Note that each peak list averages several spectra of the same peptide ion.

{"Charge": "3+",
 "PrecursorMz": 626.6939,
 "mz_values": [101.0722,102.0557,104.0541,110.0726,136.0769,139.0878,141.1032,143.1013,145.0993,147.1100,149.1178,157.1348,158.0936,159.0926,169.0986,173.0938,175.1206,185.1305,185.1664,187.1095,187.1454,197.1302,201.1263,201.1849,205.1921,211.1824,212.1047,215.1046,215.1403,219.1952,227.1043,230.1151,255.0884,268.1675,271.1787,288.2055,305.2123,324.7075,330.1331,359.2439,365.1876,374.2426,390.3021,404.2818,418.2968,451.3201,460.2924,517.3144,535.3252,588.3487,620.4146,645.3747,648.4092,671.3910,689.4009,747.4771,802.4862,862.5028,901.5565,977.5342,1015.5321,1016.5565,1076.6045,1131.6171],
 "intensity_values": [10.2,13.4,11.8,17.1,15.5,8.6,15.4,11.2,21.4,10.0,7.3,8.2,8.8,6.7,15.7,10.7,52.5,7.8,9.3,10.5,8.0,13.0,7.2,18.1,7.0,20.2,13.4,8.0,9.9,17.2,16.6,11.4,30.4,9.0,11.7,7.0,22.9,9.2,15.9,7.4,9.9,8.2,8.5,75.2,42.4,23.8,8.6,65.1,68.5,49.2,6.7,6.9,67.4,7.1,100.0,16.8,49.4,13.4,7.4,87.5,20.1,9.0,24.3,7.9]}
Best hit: [iTRAQ8plex]-VMLVDDVITAGTAIR
How sure: 99%
Theoretical neutral mass: 1877.0599 Da; Explained intensity: 69%; Bonds covered: 14 of 14; From protein: Orotate phosphoribosyltransferase (pyrE, P0A7E3); Organism: Escherichia coli; Residues the ladder does not order: none
Fragment annotation:
175.1206 y1
288.2055 y2
359.2439 y3
460.2924 y4
517.3144 y5
588.3487 y6
689.4009 y7
802.4862 y8
901.5565 y9
1131.6171 y11
404.2818 b1
535.3252 b2
648.4092 b3
747.4771 b4
862.5028 b5
977.5342 b6
1076.6045 b7
158.0936 y1-NH3
271.1787 y2-NH3
671.3910 y7-H2O
620.4146 a3
145.0993 int(TA-CO)
157.1348 int(AI-CO)
173.0938 int(TA)
185.1305 int(AI)
187.1095 int(VD-CO)
187.1454 int(IT-CO)
197.1302 int(IT-H2O)
212.1047 int(TAG-H2O)
215.1046 int(VD)
215.1403 int(IT)
230.1151 int(TAG)
330.1331 int(VDD)
104.0541 imm(M)
305.2123 whole tag

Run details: The sample is from Escherichia coli. The fragmentation method was HCD.